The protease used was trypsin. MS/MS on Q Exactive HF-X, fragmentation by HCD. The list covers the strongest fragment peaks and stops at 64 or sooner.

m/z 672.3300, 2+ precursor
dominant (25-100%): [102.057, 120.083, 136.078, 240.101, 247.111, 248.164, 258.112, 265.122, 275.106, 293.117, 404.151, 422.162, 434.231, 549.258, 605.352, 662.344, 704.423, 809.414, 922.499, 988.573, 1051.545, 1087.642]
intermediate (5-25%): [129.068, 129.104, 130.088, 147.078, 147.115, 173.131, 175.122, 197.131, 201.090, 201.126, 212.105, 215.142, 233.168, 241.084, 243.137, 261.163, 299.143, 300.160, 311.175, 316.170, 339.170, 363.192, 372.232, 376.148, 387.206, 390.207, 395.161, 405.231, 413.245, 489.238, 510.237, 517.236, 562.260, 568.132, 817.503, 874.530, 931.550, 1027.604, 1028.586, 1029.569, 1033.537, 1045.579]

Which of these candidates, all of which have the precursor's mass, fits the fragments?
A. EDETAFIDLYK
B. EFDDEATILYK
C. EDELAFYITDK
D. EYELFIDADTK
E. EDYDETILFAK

D; EYELFIDADTK. Number of matched b and y ions: 1 for A, 1 for B, 2 for C, 11 for D and 1 for E.

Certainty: confident, 99%
Ion assignments: a1 at 102.057, imm F at 120.083, y1-H2O at 129.104, y1-NH3 at 130.088, imm Y at 136.078, y1 at 147.115, internal EL-CO at 215.142, internal LF-CO at 233.168, internal EL at 243.137, y2 at 248.164, internal LF at 261.163, a2 at 265.122, b2-H2O at 275.106, b2 at 293.117, internal IDA at 300.160, y3 at 363.192, internal ELF at 390.207, b3-H2O at 404.151, b3 at 422.162, y4 at 434.231, b4-H2O at 517.236, y5 at 549.258, y6 at 662.344, y7 at 809.414, y8 at 922.499, y9-H2O at 1033.537, y9 at 1051.545